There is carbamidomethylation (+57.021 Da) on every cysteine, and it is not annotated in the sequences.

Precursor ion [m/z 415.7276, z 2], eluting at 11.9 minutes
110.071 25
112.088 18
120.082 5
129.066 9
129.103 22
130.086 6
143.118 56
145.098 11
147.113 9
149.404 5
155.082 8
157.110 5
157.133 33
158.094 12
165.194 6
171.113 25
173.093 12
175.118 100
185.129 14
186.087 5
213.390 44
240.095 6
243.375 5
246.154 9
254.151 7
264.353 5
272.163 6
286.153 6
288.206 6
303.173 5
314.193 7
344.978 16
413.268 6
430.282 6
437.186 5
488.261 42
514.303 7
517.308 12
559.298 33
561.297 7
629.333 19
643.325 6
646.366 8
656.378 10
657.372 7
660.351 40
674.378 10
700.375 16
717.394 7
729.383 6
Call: GLTAGQQR
Confidence: 99%
PTMs: none
Explained intensity: 54%
Backbone bonds with an ion: 5 of 7
Protein match: Phenylalanine--tRNA ligase beta subunit (pheT, P9WFU1)
Position in protein: 499-506
Organism: Mycobacterium tuberculosis
Order not shown by the fragments: G1-L2, G5-Q6
Fragment ions:
112.09 imm. R-NH3
129.07 int. AG
143.12 a(2)
145.10 int. TA-CO
155.08 int. TA-H2O
157.11 y(1)-H2O
158.09 y(1)-NH3
171.11 b(2)
173.09 int. TA
175.12 y(1)
186.09 int. GQ
254.15 b(3)-H2O
272.16 b(3)
286.15 y(2)-NH3
303.17 y(2)
488.26 y(4)
559.30 y(5)
643.33 y(6)-NH3
660.35 y(6)

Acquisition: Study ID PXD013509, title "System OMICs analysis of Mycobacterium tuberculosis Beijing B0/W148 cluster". The sample originates from Mycobacterium tuberculosis. Experimental condition: material: cells; medium: Middlebrook 7H9 with OADC; extract: whole-cell lysate, in-gel trypsin digest. The peptides come from proteins digested with trypsin. Which instrument? Q Exactive.